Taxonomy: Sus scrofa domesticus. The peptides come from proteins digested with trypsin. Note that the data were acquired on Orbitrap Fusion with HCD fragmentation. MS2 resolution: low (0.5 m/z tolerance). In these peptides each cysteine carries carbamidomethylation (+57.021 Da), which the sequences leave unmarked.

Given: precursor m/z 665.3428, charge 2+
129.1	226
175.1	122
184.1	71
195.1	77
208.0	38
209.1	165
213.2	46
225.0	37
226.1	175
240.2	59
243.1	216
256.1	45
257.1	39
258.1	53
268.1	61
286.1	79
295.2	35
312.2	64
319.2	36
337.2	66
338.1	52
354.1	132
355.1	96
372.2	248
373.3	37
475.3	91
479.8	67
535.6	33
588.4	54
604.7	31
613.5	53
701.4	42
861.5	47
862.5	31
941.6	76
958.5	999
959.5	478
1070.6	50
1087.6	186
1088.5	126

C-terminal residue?
It is arginine (R).

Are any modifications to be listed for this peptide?
No, none.

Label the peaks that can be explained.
{"175.1": "y1 +R", "312.2": "y2 +H", "475.3": "y3 +Y", "588.4": "y4 +L", "701.4": "y5 +L", "861.5": "y6 +C", "958.5": "y7 +P", "479.8": "y7 2+", "1087.6": "y8 +E", "243.1": "b2 +NK", "372.2": "b3 +E", "295.2": "y2-NH3", "941.6": "y7-NH3", "1070.6": "y8-NH3", "226.1": "b2-NH3", "354.1": "b3-H2O", "373.3": "b3 isotope", "862.5": "y6 isotope", "959.5": "y7 isotope", "1088.5": "y8 isotope"}

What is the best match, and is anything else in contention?
NKEPCLLYHR (confidence 99%)

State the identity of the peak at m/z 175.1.
The signal at m/z 175.1 corresponds to y1, namely the last residue (R), charge 1+.

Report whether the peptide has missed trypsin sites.
1 altogether: after K2.